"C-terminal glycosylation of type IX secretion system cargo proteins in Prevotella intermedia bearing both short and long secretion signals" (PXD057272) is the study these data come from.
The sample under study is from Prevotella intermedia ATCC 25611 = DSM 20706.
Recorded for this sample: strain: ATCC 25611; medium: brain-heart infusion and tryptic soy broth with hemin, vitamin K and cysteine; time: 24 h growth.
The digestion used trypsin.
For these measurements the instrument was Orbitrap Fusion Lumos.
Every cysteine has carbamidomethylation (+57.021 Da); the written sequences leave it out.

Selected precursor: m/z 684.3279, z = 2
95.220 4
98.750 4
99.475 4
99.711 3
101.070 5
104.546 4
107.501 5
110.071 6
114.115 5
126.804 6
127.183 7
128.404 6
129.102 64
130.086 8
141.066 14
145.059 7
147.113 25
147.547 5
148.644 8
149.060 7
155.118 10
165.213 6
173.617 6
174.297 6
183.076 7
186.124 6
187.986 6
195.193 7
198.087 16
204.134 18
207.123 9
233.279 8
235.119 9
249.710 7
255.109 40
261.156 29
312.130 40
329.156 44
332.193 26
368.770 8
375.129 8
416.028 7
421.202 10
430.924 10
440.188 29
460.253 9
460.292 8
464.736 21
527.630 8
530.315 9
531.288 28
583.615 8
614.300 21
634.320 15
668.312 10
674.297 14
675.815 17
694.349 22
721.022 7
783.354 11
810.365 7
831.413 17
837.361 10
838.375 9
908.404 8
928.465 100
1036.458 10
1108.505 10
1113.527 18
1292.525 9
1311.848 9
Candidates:
* (+26)-GGGGGQPHYAQAGGK | highly likely, 90%
Modified residues: an acetaldehyde adduct on the N-terminus
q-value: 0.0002
Species: Prevotella intermedia
Precursor neutral mass: 1366.641 Da
Peak identities: 147.113 (y1 +K), 204.134 (y2 +G), 261.156 (y3 +G), 332.193 (y4 +A), 460.253 (y5 +Q), 531.288 (y6 +A), 694.349 (y7 +Y), 831.413 (y8 +H), 928.465 (y9 +P), 464.736 (y9++), 614.300 (y13++), 141.066 (b2 +(+26)-GG), 198.087 (b3 +G), 255.109 (b4 +G), 312.130 (b5 +G), 440.188 (b6 +Q), 674.297 (b8 +PH), 837.361 (b9 +Y), 908.404 (b10 +A), 1036.458 (b11 +Q), 129.102 (y1-H2O), 130.086 (y1-NH3), 186.124 (y2-H2O), 675.815 (prec-NH3++), 207.123 (internal-PH-CO), 235.119 (internal-PH), 668.312 (internal-PHYAQA), 101.070 (imm. Q), 110.071 (imm. H)